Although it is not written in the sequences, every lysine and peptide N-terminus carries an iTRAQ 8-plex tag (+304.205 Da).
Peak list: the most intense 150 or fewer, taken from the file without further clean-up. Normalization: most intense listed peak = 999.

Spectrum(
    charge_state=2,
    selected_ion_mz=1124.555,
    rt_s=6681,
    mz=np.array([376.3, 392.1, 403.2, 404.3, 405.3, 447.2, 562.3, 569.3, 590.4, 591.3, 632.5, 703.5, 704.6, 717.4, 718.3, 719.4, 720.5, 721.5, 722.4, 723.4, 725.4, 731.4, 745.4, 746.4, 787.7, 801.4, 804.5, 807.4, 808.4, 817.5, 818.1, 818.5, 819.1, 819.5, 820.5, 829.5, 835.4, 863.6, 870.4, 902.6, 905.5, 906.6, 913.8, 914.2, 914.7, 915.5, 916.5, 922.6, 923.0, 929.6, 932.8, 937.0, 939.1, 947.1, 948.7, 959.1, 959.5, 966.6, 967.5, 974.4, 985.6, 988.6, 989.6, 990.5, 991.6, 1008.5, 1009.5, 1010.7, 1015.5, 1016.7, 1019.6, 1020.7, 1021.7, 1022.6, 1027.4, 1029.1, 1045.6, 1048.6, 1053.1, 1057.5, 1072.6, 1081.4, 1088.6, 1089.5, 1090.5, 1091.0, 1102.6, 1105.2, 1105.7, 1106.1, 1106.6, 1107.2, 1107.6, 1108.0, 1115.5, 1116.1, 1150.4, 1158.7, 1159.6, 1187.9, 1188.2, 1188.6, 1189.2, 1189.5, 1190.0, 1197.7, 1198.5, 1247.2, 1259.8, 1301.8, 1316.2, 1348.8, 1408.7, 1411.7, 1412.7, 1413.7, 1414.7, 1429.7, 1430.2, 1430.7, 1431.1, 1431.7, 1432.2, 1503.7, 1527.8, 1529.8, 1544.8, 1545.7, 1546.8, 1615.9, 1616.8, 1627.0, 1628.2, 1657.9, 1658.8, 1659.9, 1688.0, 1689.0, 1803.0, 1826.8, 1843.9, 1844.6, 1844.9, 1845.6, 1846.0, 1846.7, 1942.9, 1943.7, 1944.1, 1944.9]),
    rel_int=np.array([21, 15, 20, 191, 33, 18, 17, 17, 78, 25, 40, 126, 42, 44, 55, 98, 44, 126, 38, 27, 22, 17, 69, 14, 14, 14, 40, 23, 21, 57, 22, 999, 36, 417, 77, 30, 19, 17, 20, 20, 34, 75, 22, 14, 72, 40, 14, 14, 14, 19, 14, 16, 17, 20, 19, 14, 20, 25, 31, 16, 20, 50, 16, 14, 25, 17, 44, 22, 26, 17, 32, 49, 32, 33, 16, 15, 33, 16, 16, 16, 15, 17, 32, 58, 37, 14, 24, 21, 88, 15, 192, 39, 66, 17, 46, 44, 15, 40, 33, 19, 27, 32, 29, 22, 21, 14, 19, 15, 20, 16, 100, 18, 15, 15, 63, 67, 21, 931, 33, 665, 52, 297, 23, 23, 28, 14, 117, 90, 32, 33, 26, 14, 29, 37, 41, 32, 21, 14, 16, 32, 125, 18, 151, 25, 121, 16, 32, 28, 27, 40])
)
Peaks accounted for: y6 = 632.5; y7 = 745.4; y13 = 1430.7; y14 = 1545.7; y16 = 1844.9; b1 = 404.3; b2 = 590.4; b3 = 703.5; b4 = 818.5; b7 = 1158.7; b10 = 1503.7; b11 = 1616.8; b12 = 1688.0; y13-H2O = 1412.7; y13-NH3 = 1413.7; y14-H2O = 1527.8; y16-H2O = 1826.8; b1 iso1 = 405.3; b2 iso1 = 591.3; b3 iso1 = 704.6; y7 iso1 = 746.4; b7 iso1 = 1159.6; y13-NH3 iso1 = 1414.7; y14 iso1 = 1546.8; b12 iso1 = 1689.0
Matches: {"VWLDPNETN(deam)EIANANSR": "45%", "VWLDPN(deam)ETNEIANANSR": "40%"}
Protein: Large ribosomal subunit protein eL19 (RPL19, P84098)
Position in protein: 22-38
Taxon: Homo sapiens
Precursor neutral mass: 2247.095 Da

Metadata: Taxonomy: Homo sapiens. Sample conditions: material: brain frontal lobe extract; clinical group: non-dementia postmortem; extract: streptavidin affinity capture eluate with biotinylated somatostatin peptide baits; mixed baits: SST28, SST14, SST14Δ7–10 control. Protease for the digest: trypsin. Instrument and fragmentation method: Orbitrap Fusion ETD, CID. Fragments were measured at unit resolution, so match them within 0.5 m/z.